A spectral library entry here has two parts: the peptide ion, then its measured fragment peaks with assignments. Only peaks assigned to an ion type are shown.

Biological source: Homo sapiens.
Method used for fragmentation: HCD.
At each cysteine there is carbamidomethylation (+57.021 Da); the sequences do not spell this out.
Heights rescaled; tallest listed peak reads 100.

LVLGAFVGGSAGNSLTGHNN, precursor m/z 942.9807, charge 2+
<pre>
1431.67 : 8 <y15>
1284.60 : 39 <y14>
1267.59 : 11 <y14-NH3>
1185.53 : 100 <y13>
1168.49 : 36 <y13-NH3>
1128.50 : 24 <y12>
1071.49 : 9 <y11>
1053.47 : 11 <y11-H2O>
984.45 : 19 <y10>
913.41 : 37 <y9>
856.40 : 8 <y8>
742.34 : 11 <y7>
700.45 : 7 <b7>
655.31 : 11 <y6>
601.37 : 12 <b6>
573.38 : 24 <a6>
542.23 : 37 <y5>
454.30 : 20 <b5>
441.19 : 33 <y4>
389.22 : 40 <internal-LGAF>
384.16 : 26 <y3>
375.20 : 20 <internal-GAFV>
367.14 : 5 <y3-NH3>
341.22 : 34 <internal-VLGA>
318.18 : 8 <internal-AFV>
276.13 : 33 <internal-GAF>
270.18 : 8 <internal-VLG>
252.11 : 6 <internal-HN>
247.10 : 8 <y2>
242.15 : 48 <internal-LGA>
213.16 : 51 <b2>
195.09 : 7 <internal-GH>
185.16 : 40 <a2>
171.11 : 21 <internal-LG>
120.08 : 53 <immonium F>
110.07 : 9 <immonium H>
</pre>
Confidence: secure

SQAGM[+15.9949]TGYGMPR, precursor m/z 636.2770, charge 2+
<pre>
1056.46 : 53 <y10>
1038.44 : 2 <y10-H2O>
992.46 : 66 <y10-CH4SO>
985.42 : 37 <y9>
928.40 : 9 <y8>
921.42 : 42 <y9-CH4SO>
864.41 : 10 <y8-CH4SO>
781.36 : 47 <y7>
763.35 : 6 <y7-H2O>
680.32 : 40 <y6>
627.28 : 2 <precursor-H2O++>
623.29 : 13 <y5>
583.75 : 2 <y11-H2O++>
519.73 : 5 <y10-H2O++>
484.21 : 5 <y9-H2O++>
460.23 : 26 <y4>
455.70 : 5 <y8-H2O++>
403.21 : 5 <y3>
344.16 : 2 <b4>
327.13 : 2 <b4-NH3>
306.11 : 2 <internal-GM[+15.9949]T>
287.13 : 24 <b3>
276.10 : 5 <internal-AGM[+15.9949]>
272.17 : 37 <y2>
270.11 : 2 <b3-NH3>
269.12 : 2 <b3-H2O>
255.14 : 11 <y2-NH3>
216.10 : 100 <b2>
205.06 : 1 <internal-GM[+15.9949]>
200.10 : 2 <internal-QA>
199.07 : 16 <b2-NH3>
198.09 : 5 <b2-H2O>
188.10 : 5 <a2>
175.12 : 12 <y1>
136.07 : 4 <immonium Y>
129.07 : 2 <internal-AG>
101.07 : 2 <immonium Q>
</pre>
Confidence: secure

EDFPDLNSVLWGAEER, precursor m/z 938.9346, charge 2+
<pre>
1485.73 : 64 <y13>
1388.68 : 24 <y12>
1273.65 : 36 <y11>
1256.63 : 5 <y11-NH3>
1160.57 : 82 <y10>
1143.55 : 10 <y10-NH3>
1046.53 : 62 <y9>
959.49 : 36 <y8>
860.43 : 100 <y7>
816.91 : 20 <y14++>
747.34 : 88 <y6>
743.37 : 29 <y13++>
734.86 : 12 <y13-NH3++>
734.37 : 4 <y13-H2O++>
717.31 : 4 <b6>
689.31 : 5 <a6>
626.32 : 10 <internal-PDLNSV>
586.22 : 13 <b5-H2O>
561.26 : 77 <y5>
527.25 : 12 <internal-PDLNS>
504.25 : 9 <y4>
440.21 : 25 <internal-PDLN>
433.21 : 15 <y3>
392.14 : 4 <b3>
360.16 : 11 <internal-DFP>
326.17 : 20 <internal-PDL>
304.16 : 16 <y2>
259.09 : 8 <internal-EE>
245.08 : 46 <b2>
229.12 : 4 <internal-DL>
228.13 : 5 <internal-LN>
227.07 : 12 <b2-H2O>
217.08 : 7 <a2>
213.09 : 44 <internal-PD>
201.12 : 10 <internal-DL-CO>
185.09 : 12 <internal-PD-CO>
175.12 : 25 <y1>
159.09 : 10 <immonium W>
129.07 : 4 <internal-GA>
</pre>
Confidence: secure

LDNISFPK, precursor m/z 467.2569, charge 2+
<pre>
820.42 : 90 <y7>
803.40 : 12 <y7-NH3>
802.41 : 3 <y7-H2O>
705.39 : 100 <y6>
688.37 : 6 <y6-NH3>
672.34 : 2 <b6-H2O>
591.35 : 21 <y5>
478.27 : 56 <y4>
458.74 : 7 <precursor-NH3++>
458.25 : 4 <precursor-H2O++>
456.25 : 5 <b4>
428.25 : 8 <a4>
391.24 : 13 <y3>
353.20 : 2 <y6++>
343.16 : 25 <b3>
325.15 : 1 <b3-H2O>
315.17 : 4 <a3>
244.17 : 53 <y2>
230.08 : 3 <internal-DN>
229.12 : 45 <b2>
228.13 : 6 <internal-NI>
226.16 : 6 <y2-H2O>
201.12 : 33 <a2>
200.14 : 6 <internal-NI-CO>
147.11 : 5 <y1>
130.09 : 1 <y1-NH3>
129.10 : 2 <y1-H2O>
</pre>
Confidence: secure

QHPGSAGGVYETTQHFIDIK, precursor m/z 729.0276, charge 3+
<pre>
1607.83 : 4 <y14>
1394.69 : 17 <y11>
1285.58 : 3 <b13>
1231.64 : 9 <y10>
1102.59 : 15 <y9>
1001.54 : 10 <y8>
960.98 : 53 <y18++ M+1>
960.48 : 33 <y18++>
954.94 : 22 <b18-NH3++>
954.44 : 8 <b10>
951.97 : 10 <y18-NH3++>
937.42 : 8 <b10-NH3>
936.44 : 3 <b10-H2O>
900.49 : 5 <y7>
883.47 : 6 <y7-NH3>
791.38 : 9 <b9>
774.36 : 13 <b9-NH3>
773.37 : 8 <b9-H2O>
772.44 : 18 <y6>
767.35 : 6 <b15-NH3++>
723.35 : 9 <precursor-NH3+++>
697.85 : 5 <y11++>
692.32 : 6 <b8>
689.33 : 6 <y11-NH3++>
675.30 : 5 <b8-NH3>
674.31 : 5 <b8-H2O>
643.30 : 8 <b13++>
635.38 : 13 <y5>
513.24 : 9 <internal-HFID>
488.31 : 10 <y4>
427.20 : 6 <internal-PGSAGG>
375.22 : 12 <y3>
313.15 : 8 <internal-PGSA>
293.11 : 7 <internal-YE>
266.12 : 28 <b2>
260.20 : 64 <y2>
249.10 : 100 <b2-NH3>
248.11 : 48 <b2-H2O>
242.19 : 5 <y2-H2O>
242.11 : 12 <internal-PGS>
238.13 : 3 <a2>
155.08 : 7 <internal-PG>
</pre>
Confidence: secure

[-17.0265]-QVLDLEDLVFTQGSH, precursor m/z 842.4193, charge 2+
<pre>
1132.52 : 15 <y10>
1114.52 : 4 <y10-H2O>
1003.48 : 17 <y9>
888.45 : 11 <y8>
796.37 : 18 <b7>
775.37 : 28 <y7>
681.34 : 13 <b6>
676.30 : 61 <y6>
658.29 : 9 <y6-H2O>
552.30 : 42 <b5>
529.24 : 33 <y5>
524.31 : 12 <a5>
473.19 : 12 <internal-DLED>
471.24 : 8 <internal-LDLE>
439.22 : 100 <b4>
428.19 : 10 <y4>
411.22 : 9 <a4>
411.16 : 13 <y4-NH3>
410.18 : 4 <y4-H2O>
358.16 : 21 <internal-DLE>
342.20 : 3 <internal-LDL>
328.19 : 3 <internal-VLD>
324.19 : 24 <b3>
300.13 : 27 <y3>
296.20 : 7 <a3>
249.12 : 2 <internal-FT>
243.13 : 13 <internal-LE>
243.11 : 7 <y2>
229.12 : 55 <internal-LD>
225.10 : 4 <y2-H2O>
215.14 : 3 <internal-LE-CO>
213.16 : 2 <internal-VL>
201.12 : 21 <internal-LD-CO>
185.16 : 3 <internal-VL-CO>
183.11 : 7 <a2>
156.08 : 28 <y1>
120.08 : 26 <immonium F>
110.07 : 12 <immonium H>
102.06 : 8 <immonium E>
101.07 : 4 <immonium Q>
</pre>
Confidence: secure